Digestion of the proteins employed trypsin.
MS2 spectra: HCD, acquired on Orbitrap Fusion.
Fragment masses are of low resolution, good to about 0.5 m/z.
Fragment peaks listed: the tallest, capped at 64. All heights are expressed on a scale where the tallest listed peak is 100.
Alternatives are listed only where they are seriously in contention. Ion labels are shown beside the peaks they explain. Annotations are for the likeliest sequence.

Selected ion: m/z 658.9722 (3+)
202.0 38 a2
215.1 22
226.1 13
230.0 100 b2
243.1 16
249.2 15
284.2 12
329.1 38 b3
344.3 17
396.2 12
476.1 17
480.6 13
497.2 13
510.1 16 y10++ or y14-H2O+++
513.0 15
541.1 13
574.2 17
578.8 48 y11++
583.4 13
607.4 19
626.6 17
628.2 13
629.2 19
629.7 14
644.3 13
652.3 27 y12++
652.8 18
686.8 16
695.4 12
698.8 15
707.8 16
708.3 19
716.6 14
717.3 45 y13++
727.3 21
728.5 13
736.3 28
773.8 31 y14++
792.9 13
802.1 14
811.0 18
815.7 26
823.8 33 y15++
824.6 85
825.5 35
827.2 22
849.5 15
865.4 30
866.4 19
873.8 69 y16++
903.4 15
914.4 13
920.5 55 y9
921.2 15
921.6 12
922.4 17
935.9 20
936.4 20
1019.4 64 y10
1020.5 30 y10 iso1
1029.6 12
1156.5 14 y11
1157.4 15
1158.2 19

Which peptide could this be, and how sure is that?
NDVTLEFHVDDTAGANEK 99%

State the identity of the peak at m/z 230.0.
m/z: 230.0 | Ion: b2 | Description: the first 2 residues (ND), charge 1+

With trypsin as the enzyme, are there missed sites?
None.

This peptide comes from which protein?
FACT complex subunit SSRP1 (SSRP1, Q05153), residues 145 to 162.